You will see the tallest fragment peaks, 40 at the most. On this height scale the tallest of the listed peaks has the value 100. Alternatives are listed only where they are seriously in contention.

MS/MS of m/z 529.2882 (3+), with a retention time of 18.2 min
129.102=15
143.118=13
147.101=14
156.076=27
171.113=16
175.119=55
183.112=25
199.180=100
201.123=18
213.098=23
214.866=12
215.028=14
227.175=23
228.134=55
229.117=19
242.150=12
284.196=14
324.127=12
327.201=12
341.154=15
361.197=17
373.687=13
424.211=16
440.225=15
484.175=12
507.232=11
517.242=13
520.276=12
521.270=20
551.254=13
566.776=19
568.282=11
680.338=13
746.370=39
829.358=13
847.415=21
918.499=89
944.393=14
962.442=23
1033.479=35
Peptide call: IIGAVVADTPEHAHR (confident, 99%)
Mods: none
Chemical formula: C69H112N22O21
Calculated mass: 1584.8372 Da
Error: +3.5 ppm
Explained intensity: 55%
Cleavages seen: 9 of 14
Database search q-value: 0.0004
Taxon: Mus musculus
Peptide ends: one end was not made by the enzyme
Ion assignments:
143.118	int. IG-CO
171.113	int. IG
175.119	y_1
199.180	a_2
227.175	b_2
228.134	int. GAV
242.150	int. IGA
284.196	b_3
327.201	int. GAVV
373.687	y_6^2+
424.211	y_7^2+
517.242	y_9^2+
520.276	y_4
566.776	y_10^2+
680.338	y_13^2+
746.370	y_6
847.415	y_7
962.442	y_8
1033.479	y_9

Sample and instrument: Sample from Mus musculus. The sample: material: prostate tissue small extracellular vesicles; extract: ultracentrifugation with iodixanol density cushion. Peptides were generated by digestion with trypsin. Run on Q Exactive HF, fragmented with HCD.